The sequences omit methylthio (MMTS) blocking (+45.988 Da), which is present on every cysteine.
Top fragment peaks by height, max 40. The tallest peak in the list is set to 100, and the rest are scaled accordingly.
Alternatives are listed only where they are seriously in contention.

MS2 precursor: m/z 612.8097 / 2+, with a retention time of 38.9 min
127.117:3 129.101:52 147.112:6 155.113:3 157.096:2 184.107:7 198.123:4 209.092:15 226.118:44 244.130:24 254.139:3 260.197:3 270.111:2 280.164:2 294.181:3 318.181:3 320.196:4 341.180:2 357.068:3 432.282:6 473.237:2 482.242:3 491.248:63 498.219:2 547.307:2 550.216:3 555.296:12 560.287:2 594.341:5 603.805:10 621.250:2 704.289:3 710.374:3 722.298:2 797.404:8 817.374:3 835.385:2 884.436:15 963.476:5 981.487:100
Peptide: DKPSSYDATLK
Certainty: high, 99%
Could also be: none in contention
Modified residues: none
Monoisotopic mass: 1223.6034 Da
Bonds covered: 9 of 10
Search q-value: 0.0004
Source protein: Sushi domain-containing protein (HPBE_LOCUS13571, A0A183FY74)
Position in protein: 20-30
Fragment assignments: 129.101 -> y1-H2O, 147.112 -> y1, 226.118 -> b2-H2O, 244.130 -> b2, 260.197 -> y2, 341.180 -> b3, 432.282 -> y4, 482.242 -> y9-H2O^2, 491.248 -> y9^2, 498.219 -> b5-NH3, 547.307 -> y5, 550.216 -> int PSSYD, 555.296 -> y10^2, 603.805 -> precursor-H2O^2, 621.250 -> int PSSYDA, 710.374 -> y6, 797.404 -> y7, 884.436 -> y8, 963.476 -> y9-H2O, 981.487 -> y9

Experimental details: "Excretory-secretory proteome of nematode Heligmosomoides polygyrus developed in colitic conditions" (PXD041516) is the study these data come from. Taxonomy: Heligmosomoides polygyrus bakeri. Experimental condition: material: excretory-secretory products; time: L4 stage (6 days post infection). Proteolytic enzyme: trypsin. The experiment used LTQ Orbitrap Elite as its mass spectrometer.